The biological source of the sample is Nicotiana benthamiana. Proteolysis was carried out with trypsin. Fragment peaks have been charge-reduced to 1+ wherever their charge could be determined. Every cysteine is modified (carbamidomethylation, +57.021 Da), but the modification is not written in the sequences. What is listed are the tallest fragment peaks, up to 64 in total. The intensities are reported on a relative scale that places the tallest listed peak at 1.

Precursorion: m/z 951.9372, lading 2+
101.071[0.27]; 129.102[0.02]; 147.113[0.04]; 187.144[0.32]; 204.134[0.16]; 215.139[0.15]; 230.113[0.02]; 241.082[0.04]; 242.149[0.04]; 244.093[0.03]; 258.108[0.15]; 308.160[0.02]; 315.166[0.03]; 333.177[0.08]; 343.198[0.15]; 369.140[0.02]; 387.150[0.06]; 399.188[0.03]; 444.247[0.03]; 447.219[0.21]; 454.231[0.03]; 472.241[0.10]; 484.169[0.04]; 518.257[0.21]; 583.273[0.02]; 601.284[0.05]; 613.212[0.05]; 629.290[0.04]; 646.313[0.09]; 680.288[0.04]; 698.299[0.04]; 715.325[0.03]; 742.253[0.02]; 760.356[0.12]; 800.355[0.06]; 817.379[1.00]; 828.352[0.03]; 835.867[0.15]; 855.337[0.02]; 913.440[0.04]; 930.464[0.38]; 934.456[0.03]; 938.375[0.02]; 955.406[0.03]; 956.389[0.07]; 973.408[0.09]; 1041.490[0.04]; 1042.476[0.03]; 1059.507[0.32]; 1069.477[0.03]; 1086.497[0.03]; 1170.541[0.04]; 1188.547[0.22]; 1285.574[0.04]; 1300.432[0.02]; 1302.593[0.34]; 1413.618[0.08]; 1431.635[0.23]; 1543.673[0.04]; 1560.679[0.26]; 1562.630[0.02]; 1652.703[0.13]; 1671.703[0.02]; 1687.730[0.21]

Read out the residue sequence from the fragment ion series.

The precursor ion at m/z 951.9372 carries charge 2+, so its neutral mass is 1901.860 Da.

y series read C-terminus first; origin at water plus a proton (19.018):
y1 147.113: +128.095 = K
y2 204.134: +57.021 = G
y3 333.177: +129.043 = E
y4 447.219: +114.042 = N
y5 518.257: +71.038 = A
y6 646.313: +128.056 = Q
y7 760.356: +114.043 = N
y8 817.379: +57.023 = G
y9 930.464: +113.085 = L/I
y10 1059.507: +129.043 = E
y11 1188.547: +129.040 = E
y12 1302.593: +114.046 = N
y13 1431.635: +129.042 = E
y14 1560.679: +129.044 = E
Last y ion to MH+: 342.19 = a gap consistent with R + W

Starting from a proton (1.007), the b series reads from the N-terminus:
b2 215.139: +214.132 = a gap consistent with L/I + T
b3 343.198: +128.059 = Q
b4 472.241: +129.043 = E
b5 601.284: +129.043 = E
b6 715.325: +114.041 = N
b8 973.408: +258.083 = a gap consistent with E + E
b9 1086.497: +113.089 = L/I

Combined: {214.132}QEENEELGNQANEGK. These steps give only the mass of each gap. Leu and Ile weigh the same, so both are written L.

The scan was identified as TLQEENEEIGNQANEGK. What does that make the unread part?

TL weighs 214.132, for the gap of 214.132.
Calculated mass 1901.860 Da; observed 1901.860 Da.

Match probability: 99%
Labelled peaks: [(101.071, "immonium Q"), (129.102, "y(1)-18"), (147.113, "y(1)"), (187.144, "a(2)"), (204.134, "y(2)"), (215.139, "b(2)"), (230.113, "internal QE-28"), (242.149, "internal LQ"), (244.093, "internal EN"), (258.108, "internal QE"), (315.166, "y(3)-18"), (333.177, "y(3)"), (343.198, "b(3)"), (369.140, "internal QEE-18"), (387.150, "internal QEE"), (444.247, "a(4)"), (447.219, "y(4)"), (454.231, "b(4)-18"), (472.241, "b(4)"), (518.257, "y(5)"), (583.273, "b(5)-18"), (601.284, "b(5)"), (629.290, "y(6)-17"), (646.313, "y(6)"), (698.299, "b(6)-17"), (715.325, "b(6)"), (760.356, "y(7)"), (800.355, "y(8)-17"), (817.379, "y(8)"), (835.867, "y(15)-18^2"), (913.440, "y(9)-17"), (930.464, "y(9)"), (955.406, "b(8)-18"), (956.389, "b(8)-17"), (973.408, "b(8)"), (1041.490, "y(10)-18"), (1042.476, "y(10)-17"), (1059.507, "y(10)"), (1069.477, "b(9)-17"), (1086.497, "b(9)"), (1170.541, "y(11)-18"), (1188.547, "y(11)"), (1285.574, "y(12)-17"), (1302.593, "y(12)"), (1413.618, "y(13)-18"), (1431.635, "y(13)"), (1560.679, "y(14)"), (1671.703, "y(15)-17")]